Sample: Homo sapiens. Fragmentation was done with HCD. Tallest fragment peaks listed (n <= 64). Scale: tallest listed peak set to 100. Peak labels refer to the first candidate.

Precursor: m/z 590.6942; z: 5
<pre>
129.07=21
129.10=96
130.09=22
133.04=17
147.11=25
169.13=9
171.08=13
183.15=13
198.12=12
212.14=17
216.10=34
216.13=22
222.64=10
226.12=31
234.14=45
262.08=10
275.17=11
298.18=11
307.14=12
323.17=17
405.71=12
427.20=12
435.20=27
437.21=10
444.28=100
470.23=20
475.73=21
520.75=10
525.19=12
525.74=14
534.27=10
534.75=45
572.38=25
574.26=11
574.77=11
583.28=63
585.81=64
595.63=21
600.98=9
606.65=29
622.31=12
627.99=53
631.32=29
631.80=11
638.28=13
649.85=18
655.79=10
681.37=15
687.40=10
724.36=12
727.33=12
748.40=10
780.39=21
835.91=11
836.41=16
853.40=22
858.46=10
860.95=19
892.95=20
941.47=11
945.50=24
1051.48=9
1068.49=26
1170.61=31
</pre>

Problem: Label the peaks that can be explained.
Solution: y1 (147.11), y2 (234.14), y4 (444.28), y4++ (222.64), y5 (572.38), y6 (687.40), y8 (858.46), y9 (945.50), y11 (1170.61), y11++ (585.81), y12++ (649.85), y14++ (780.39), y16++ (892.95), y16+++ (595.63), y17++ (941.47), y17+++ (627.99), b2 (216.10), b6 (681.37), b7++ (405.71), b8++ (470.23), b9 (1068.49), b9++ (534.75), b10++ (583.28), b11++ (631.80), y1-H2O (129.10), y1-NH3 (130.09), y2-H2O (216.13), y15-NH3++ (835.91), y16-CH4SO++ (860.95), b9-H2O++ (525.74), b10-NH3++ (574.77), internal PQ-CO (198.12), internal PQ (226.12), internal NM[+15.9949] (262.08), internal PLS (298.18), internal PPQ (323.17), internal PPQN (437.21), internal HEEE (525.19), y15-NH3++ M+1 (836.41)

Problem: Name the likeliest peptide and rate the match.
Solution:
1. TNSKLHEEEPPQNM[+15.9949]KPQSGNDKPLSK [0.99]

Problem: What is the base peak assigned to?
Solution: m/z 444.28 = y4; the last 4 residues (PLSK), charge 1+.

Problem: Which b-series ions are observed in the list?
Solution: b2, b6, b7, b8, b9, b10 and b11.

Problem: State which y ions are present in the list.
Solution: y1, y2, y4, y5, y6, y8, y9, y11, y12, y14, y16 and y17.

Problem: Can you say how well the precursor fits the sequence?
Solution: The calculated m/z comes out at 590.6932, for an error of +1.6 ppm.